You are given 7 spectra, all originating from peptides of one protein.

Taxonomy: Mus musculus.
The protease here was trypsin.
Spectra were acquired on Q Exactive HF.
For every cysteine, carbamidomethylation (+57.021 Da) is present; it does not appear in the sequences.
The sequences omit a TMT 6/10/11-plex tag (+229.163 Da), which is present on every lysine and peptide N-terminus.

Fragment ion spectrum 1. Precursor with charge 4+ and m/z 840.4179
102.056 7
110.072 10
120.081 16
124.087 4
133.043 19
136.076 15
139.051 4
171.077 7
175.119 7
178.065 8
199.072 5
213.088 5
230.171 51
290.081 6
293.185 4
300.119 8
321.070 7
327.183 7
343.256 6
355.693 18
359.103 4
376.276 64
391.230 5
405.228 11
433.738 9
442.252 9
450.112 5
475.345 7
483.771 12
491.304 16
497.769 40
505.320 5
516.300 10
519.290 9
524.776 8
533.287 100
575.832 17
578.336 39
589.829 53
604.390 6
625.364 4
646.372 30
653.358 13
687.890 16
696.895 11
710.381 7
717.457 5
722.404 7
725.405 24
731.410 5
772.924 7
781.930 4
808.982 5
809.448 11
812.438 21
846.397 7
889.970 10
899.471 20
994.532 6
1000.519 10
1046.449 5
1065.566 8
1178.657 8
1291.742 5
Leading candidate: ATNHGVGQAILTSTESLCCETSSFSDK [0.99]
Peak identities: 102.056 = Imm-E; 110.072 = Imm-H; 120.081 = Imm-F; 133.043 = Imm-C(cam); 230.171 = cleaved tag; 290.081 = int CE; 321.070 = int CC; 327.183 = b4 2+; 355.693 = b5 2+; 376.276 = y1; 405.228 = b6 2+; 433.738 = b7 2+; 450.112 = int CCE; 491.304 = y2; 497.769 = b8 2+; 516.300 = b3; 524.776 = b9-NH3 2+; 533.287 = b9 2+; 578.336 = y3; 589.829 = b10 2+; 625.364 = a4; 646.372 = b11 2+; 653.358 = b4; 687.890 = b12-H2O 2+; 696.895 = b12 2+; 710.381 = b5; 725.405 = y4; 731.410 = b13-H2O 2+; 781.930 = b14-H2O 2+; 809.448 = b6; 812.438 = y5; 889.970 = b16-H2O 2+; 899.471 = y6; 994.532 = b8; 1000.519 = y7; 1065.566 = b9; 1178.657 = b10; 1291.742 = b11

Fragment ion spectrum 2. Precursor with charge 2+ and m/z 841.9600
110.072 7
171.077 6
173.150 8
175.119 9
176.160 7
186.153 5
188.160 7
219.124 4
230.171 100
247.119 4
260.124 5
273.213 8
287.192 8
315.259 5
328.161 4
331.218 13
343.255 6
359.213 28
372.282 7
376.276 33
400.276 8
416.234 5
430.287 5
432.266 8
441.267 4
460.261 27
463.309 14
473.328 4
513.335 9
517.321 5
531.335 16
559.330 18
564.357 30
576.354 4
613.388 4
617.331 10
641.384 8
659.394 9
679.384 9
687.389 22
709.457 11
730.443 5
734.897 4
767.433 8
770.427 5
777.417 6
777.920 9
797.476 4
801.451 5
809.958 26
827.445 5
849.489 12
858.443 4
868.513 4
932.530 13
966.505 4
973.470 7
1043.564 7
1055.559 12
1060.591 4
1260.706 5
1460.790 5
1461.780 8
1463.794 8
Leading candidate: ETVQM[Oxidation]GLDTSK [0.99]
Peak identities: 230.171 = cleaved tag; 331.218 = a1; 359.213 = b1; 376.276 = y1; 432.266 = a2; 460.261 = b2; 463.309 = y2; 531.335 = a3; 559.330 = b3; 564.357 = y3; 659.394 = a4; 679.384 = y4; 687.389 = b4; 770.427 = b5-CH4SO; 809.958 = precursor-CH4SO 2+; 827.445 = b6-CH4SO; 849.489 = y6; 932.530 = y7-CH4SO; 1055.559 = b8-CH4SO; 1060.591 = y8-CH4SO; 1260.706 = y10-CH4SO

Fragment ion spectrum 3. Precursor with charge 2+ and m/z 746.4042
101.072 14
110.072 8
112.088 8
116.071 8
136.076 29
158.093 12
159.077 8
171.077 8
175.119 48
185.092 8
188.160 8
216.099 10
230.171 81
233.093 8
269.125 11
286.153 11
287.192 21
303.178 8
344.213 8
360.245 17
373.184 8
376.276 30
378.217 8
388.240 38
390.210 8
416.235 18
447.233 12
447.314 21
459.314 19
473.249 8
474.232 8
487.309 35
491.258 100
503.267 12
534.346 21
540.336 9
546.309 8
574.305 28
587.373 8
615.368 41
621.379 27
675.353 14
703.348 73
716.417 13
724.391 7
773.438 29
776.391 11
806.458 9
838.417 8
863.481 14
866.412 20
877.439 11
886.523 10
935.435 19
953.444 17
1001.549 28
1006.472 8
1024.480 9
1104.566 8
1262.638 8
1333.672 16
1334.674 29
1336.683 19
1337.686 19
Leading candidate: GTVQTGLDTSQR [0.99]
Peak identities: 101.072 = Imm-Q; 112.088 = Imm-R-NH3; 158.093 = y1-NH3; 159.077 = int TG; 175.119 = y1; 216.099 = int SQ; 230.171 = cleaved tag; 286.153 = y2-NH3; 287.192 = b1; 303.178 = y2; 360.245 = a2; 373.184 = y3-NH3; 388.240 = b2; 390.210 = y3; 459.314 = a3; 473.249 = y4-H2O; 474.232 = y4-NH3; 487.309 = b3; 491.258 = y4; 587.373 = a4; 615.368 = b4; 716.417 = b5; 773.438 = b6; 776.391 = y7; 877.439 = y8; 886.523 = b7; 1001.549 = b8; 1104.566 = y10

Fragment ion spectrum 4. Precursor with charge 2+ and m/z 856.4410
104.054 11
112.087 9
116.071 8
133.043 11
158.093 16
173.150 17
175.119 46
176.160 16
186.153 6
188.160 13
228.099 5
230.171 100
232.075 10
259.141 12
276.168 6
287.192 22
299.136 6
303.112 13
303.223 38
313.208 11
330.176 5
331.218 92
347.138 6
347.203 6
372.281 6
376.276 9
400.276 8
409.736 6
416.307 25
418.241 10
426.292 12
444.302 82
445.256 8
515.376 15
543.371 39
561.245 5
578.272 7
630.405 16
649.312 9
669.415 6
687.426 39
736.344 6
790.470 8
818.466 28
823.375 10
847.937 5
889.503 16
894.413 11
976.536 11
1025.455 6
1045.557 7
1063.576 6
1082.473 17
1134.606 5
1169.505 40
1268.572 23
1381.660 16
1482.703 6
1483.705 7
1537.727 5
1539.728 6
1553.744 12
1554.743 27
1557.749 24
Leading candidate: TLVSGMASSACAATR [0.99]
Peak identities: 104.054 = Imm-M; 112.087 = Imm-R-NH3; 133.043 = Imm-C(cam); 158.093 = y1-NH3; 175.119 = y1; 230.171 = cleaved tag; 232.075 = int AC; 259.141 = y2-NH3; 276.168 = y2; 303.112 = int ACA; 303.223 = a1; 330.176 = y3-NH3; 331.218 = b1; 347.138 = int SGMA; 347.203 = y3; 416.307 = a2; 418.241 = y4; 426.292 = b2-H2O; 444.302 = b2; 515.376 = a3; 543.371 = b3; 561.245 = y5-NH3; 578.272 = y5; 630.405 = b4; 649.312 = y6; 669.415 = b5-H2O; 687.426 = b5; 736.344 = y7; 790.470 = a6; 818.466 = b6; 823.375 = y8; 889.503 = b7; 894.413 = y9; 976.536 = b8; 1025.455 = y10; 1045.557 = b9-H2O; 1063.576 = b9; 1082.473 = y11; 1134.606 = b10; 1169.505 = y12; 1268.572 = y13; 1381.660 = y14

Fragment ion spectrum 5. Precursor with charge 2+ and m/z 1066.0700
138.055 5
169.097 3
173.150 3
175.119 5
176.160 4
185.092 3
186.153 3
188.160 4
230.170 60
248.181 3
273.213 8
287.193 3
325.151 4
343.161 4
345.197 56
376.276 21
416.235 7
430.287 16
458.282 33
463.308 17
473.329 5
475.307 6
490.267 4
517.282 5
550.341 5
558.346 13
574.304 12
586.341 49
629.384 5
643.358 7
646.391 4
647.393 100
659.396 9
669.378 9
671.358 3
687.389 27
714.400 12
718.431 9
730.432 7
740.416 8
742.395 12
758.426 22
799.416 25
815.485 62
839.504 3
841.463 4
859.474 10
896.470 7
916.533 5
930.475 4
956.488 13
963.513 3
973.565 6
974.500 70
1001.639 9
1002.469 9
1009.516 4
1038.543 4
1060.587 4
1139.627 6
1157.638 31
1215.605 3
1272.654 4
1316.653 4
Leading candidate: DLQTATDPSGTPAPSSK [0.99]
Peak identities: 169.097 = int PA; 185.092 = int PS; 230.170 = cleaved tag; 343.161 = int PSGT; 345.197 = b1; 376.276 = y1; 430.287 = a2; 458.282 = b2; 463.308 = y2; 550.341 = y3; 558.346 = a3; 586.341 = b3; 629.384 = y4-H2O; 647.393 = y4; 659.396 = a4; 669.378 = b4-H2O; 687.389 = b4; 718.431 = y5; 730.432 = a5; 740.416 = b5-H2O; 758.426 = b5; 815.485 = y6; 841.463 = b6-H2O; 859.474 = b6; 916.533 = y7; 956.488 = b7-H2O; 974.500 = b7; 1060.587 = y9; 1139.627 = y10-H2O; 1157.638 = y10; 1215.605 = b10; 1272.654 = y11; 1316.653 = b11

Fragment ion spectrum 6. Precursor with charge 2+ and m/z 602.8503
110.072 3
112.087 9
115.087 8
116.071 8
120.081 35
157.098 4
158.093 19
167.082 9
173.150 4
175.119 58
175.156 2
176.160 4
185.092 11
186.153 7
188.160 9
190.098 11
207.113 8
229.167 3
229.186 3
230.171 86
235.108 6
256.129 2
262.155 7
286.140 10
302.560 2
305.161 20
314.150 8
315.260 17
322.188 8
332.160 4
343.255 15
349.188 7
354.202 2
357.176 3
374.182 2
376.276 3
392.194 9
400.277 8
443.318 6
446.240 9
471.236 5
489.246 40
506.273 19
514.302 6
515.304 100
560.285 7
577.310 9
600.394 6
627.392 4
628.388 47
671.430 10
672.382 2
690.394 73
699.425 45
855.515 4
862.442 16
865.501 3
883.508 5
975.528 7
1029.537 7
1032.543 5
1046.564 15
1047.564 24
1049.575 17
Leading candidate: LGDLAPSFR [0.99]
Peak identities: 112.087 = Imm-R-NH3; 120.081 = Imm-F; 157.098 = int PS-CO; 158.093 = y1-NH3; 167.082 = int PS-H2O; 175.119 = y1; 185.092 = int PS; 207.113 = int SF-CO; 230.171 = cleaved tag; 235.108 = int SF; 256.129 = int APS; 286.140 = int GDL; 305.161 = y2-NH3; 314.150 = int PSF-H2O; 315.260 = a1; 322.188 = y2; 332.160 = int PSF; 343.255 = b1; 357.176 = int GDLA; 392.194 = y3-NH3; 400.277 = b2; 489.246 = y4-NH3; 506.273 = y4; 515.304 = b3; 560.285 = y5-NH3; 577.310 = y5; 600.394 = a4; 628.388 = b4; 671.430 = a5; 672.382 = y6-H2O; 690.394 = y6; 699.425 = b5; 855.515 = a7; 862.442 = y8; 865.501 = b7-H2O; 883.508 = b7

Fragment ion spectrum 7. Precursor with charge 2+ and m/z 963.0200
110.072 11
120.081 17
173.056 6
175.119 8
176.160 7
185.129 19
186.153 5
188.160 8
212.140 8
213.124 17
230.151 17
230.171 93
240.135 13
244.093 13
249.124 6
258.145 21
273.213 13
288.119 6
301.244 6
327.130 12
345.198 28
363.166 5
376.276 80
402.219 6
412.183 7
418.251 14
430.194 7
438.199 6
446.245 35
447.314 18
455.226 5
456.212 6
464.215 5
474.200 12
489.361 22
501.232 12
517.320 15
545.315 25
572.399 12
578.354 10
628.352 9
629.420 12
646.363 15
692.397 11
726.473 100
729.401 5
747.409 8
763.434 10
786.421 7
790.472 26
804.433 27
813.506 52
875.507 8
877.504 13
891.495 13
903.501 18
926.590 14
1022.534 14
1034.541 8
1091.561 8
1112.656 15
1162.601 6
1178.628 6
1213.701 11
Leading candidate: DTVTTGVMGAANMAK [0.99]
Peak identities: 230.171 = cleaved tag; 240.135 = int TGV-H2O; 258.145 = int TGV; 345.198 = b1; 376.276 = y1; 418.251 = a2; 446.245 = b2; 447.314 = y2; 517.320 = a3; 545.315 = b3; 578.354 = y3; 628.352 = b4-H2O; 646.363 = b4; 692.397 = y4; 729.401 = b5-H2O; 747.409 = b5; 763.434 = y5; 786.421 = b6-H2O; 804.433 = b6; 875.507 = a7; 891.495 = y7; 903.501 = b7; 1022.534 = y8; 1034.541 = b8; 1091.561 = b9; 1162.601 = b10; 1178.628 = y10

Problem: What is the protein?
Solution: Perilipin-4 (Plin4, O88492).

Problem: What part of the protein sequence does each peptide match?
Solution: DLQTATDPSGTPAPSSK (47-63), DTVTTGVMGAANMAK (165-179), GTVQTGLDTSQR (774-785), ETVQMGLDTSK (972-982), ATNHGVGQAILTSTESLCCETSSFSDK (1114-1140), TLVSGMASSACAATR (1155-1169), LGDLAPSFR (1228-1236).

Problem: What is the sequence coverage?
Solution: Together they cover 106 out of 1403 residues (8%).